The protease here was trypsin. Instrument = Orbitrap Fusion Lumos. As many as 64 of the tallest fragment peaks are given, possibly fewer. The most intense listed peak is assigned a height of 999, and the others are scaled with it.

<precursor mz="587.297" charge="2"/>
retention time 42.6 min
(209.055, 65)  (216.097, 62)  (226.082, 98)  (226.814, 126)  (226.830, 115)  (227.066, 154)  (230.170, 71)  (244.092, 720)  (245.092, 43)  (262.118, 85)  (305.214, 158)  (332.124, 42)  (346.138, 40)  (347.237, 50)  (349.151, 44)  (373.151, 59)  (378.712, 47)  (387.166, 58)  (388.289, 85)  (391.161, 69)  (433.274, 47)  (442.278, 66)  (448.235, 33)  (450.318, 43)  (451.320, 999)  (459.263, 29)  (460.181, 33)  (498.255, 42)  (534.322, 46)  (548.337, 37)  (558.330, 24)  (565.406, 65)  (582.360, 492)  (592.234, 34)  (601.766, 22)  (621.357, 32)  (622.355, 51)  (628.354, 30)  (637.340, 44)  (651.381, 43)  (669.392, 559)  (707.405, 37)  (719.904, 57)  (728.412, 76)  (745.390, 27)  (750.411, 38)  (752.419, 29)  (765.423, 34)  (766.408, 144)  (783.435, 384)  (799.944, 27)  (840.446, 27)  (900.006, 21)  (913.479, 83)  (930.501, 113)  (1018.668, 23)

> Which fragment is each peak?
451.320 (y1), 582.360 (y2), 669.392 (y3), 783.435 (y4), 930.501 (y5), 244.092 (b2), 391.161 (b3), 592.234 (b5), 651.381 (y3-H2O), 765.423 (y4-H2O), 766.408 (y4-NH3), 913.479 (y5-NH3), 226.082 (b2-H2O), 227.066 (b2-NH3), 373.151 (b3-H2O), 216.097 (a2), 262.118 (internal FN), 349.151 (internal FNS), 305.214 (whole tag)

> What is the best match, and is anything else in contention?
DQFNSMK(+304.21)
Probability correct: 0.99

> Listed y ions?
y1, y2, y3, y4 and y5.

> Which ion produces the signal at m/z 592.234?
The signal at m/z 592.234 is annotated b5: the first 5 residues (DQFNS), charge 1+.